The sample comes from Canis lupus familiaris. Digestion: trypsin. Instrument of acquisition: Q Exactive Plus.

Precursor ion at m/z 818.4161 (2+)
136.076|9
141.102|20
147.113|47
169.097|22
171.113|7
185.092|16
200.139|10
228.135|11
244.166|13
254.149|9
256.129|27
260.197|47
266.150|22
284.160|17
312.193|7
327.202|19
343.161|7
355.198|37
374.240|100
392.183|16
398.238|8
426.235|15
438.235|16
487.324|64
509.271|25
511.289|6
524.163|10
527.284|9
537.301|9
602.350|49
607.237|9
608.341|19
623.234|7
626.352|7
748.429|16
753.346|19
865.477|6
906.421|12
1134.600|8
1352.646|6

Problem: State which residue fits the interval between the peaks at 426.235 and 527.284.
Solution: A gap of 101.049 fits threonine (T), residue mass 101.048.

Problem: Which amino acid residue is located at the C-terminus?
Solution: Lysine (K)

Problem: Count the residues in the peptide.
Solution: It has 16 residues.

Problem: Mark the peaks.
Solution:
  141.102 a2+
  147.113 y1+
  169.097 b2+
  171.113 internal VA
  185.092 internal PS
  228.135 a3+
  256.129 b3+
  260.197 y2+
  266.150 internal PSV-H2O
  284.160 internal PSV
  327.202 a4+
  343.161 internal DLN
  355.198 b4+
  374.240 y3+
  398.238 a5+
  426.235 b5+
  487.324 y4+
  509.271 b6-H2O+
  527.284 b6+
  602.350 y5+
  608.341 b7-H2O+
  626.352 b7+
  753.346 y6+
  865.477 b10-H2O+

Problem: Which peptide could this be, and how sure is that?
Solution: APSVATVGSIC[+47.9847]DLNLK
Assignment confidence: 0.90

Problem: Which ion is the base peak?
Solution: m/z 374.240 is y3+: the last 3 residues (NLK), charge 1+.

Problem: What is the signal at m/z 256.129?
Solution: At m/z 256.129 the ion is b3+, which denotes the first 3 residues (APS), charge 1+.

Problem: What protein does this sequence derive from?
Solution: Filamin B (FLNB, A0A8C0PEU4), residues 2136 to 2151.

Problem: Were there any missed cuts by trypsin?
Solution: Count: 0.